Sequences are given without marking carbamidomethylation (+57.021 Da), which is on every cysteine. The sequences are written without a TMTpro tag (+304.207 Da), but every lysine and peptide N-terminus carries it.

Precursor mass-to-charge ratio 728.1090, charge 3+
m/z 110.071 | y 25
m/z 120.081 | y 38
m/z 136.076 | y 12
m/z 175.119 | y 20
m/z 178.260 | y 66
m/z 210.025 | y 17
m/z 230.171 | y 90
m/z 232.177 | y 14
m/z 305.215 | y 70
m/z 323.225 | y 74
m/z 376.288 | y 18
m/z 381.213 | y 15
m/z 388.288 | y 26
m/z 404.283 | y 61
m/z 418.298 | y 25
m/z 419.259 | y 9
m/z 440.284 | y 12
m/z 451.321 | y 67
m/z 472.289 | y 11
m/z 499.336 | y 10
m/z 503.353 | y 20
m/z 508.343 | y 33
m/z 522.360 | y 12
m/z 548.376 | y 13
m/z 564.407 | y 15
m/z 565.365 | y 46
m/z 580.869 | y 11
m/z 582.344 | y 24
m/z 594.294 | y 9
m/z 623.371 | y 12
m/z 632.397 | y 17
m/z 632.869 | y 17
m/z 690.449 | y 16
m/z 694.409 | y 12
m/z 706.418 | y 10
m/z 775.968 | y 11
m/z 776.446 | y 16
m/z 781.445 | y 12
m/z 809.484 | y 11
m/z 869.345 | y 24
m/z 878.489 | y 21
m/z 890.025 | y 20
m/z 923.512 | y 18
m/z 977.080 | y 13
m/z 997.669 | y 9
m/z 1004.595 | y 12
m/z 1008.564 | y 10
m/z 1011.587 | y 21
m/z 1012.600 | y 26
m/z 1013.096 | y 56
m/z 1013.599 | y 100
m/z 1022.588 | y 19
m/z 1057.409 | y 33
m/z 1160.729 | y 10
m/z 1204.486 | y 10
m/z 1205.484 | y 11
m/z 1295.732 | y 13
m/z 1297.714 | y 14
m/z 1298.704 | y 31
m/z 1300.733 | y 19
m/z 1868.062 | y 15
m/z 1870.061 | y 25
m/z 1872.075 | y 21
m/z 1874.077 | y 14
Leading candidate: VVEGSFVYKGGK (99%)
Formula: C83[13C]21H167N17[15N]6O26 | Theoretical neutral mass: 2181.2979 Da | Mass error: +3.3 ppm | Backbone bonds with an ion: 10 of 11 | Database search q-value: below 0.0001 | Protein's organism: Mus musculus | Observed mass: 2181.305 Da | Stretches of unproven order: G4-S5
Fragment matches: 120.081 -> imm F, 136.076 -> imm Y, 305.215 -> tag ion, 376.288 -> a1+, 404.283 -> b1+, 451.321 -> y1+, 499.336 -> y4++, 503.353 -> b2+, 508.343 -> y2+, 565.365 -> y3+, 580.869 -> y5++, 632.397 -> b3+, 775.968 -> y9++, 776.446 -> b5+, 809.484 -> b9++, 890.025 -> y11++, 923.512 -> b6+, 997.669 -> y4+, 1022.588 -> b7+, 1160.729 -> y5+

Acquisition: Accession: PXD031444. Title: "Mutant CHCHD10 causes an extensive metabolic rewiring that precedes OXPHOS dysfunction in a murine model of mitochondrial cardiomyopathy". Material from Mus musculus was analysed. Sample conditions: material: heart. Proteins were digested with trypsin. The instrument was Orbitrap Fusion Lumos, and the fragmentation method was HCD.